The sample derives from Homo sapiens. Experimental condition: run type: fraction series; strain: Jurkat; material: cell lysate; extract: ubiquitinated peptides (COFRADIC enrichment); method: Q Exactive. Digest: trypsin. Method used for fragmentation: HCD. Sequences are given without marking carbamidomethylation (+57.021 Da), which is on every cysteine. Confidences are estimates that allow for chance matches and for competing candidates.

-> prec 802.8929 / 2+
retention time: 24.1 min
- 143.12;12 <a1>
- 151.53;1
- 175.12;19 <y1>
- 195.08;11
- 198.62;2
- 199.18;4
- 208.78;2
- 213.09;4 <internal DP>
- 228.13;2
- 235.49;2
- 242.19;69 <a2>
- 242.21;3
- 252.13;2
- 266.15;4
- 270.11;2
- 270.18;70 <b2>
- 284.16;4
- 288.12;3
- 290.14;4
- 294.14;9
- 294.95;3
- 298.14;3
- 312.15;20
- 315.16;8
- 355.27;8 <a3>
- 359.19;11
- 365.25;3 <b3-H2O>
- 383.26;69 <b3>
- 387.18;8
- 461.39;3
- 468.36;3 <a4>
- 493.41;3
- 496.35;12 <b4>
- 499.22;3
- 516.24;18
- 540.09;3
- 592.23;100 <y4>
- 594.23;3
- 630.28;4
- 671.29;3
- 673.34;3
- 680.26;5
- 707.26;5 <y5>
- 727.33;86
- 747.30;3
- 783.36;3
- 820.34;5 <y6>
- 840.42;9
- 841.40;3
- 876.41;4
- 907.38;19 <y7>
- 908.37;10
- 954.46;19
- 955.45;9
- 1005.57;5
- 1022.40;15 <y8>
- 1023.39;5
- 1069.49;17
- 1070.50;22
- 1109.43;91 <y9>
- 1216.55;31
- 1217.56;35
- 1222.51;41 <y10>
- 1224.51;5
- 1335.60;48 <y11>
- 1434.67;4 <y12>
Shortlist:
1) (ac)-KVLISDSLDPCCR, probability 0.50
2) K(ac)VLISDSLDPCCR, probability 0.45
Protein match: D-3-phosphoglycerate dehydrogenase (PHGDH, O43175) | Residues: 8-20 | Observed mass: 1603.771 Da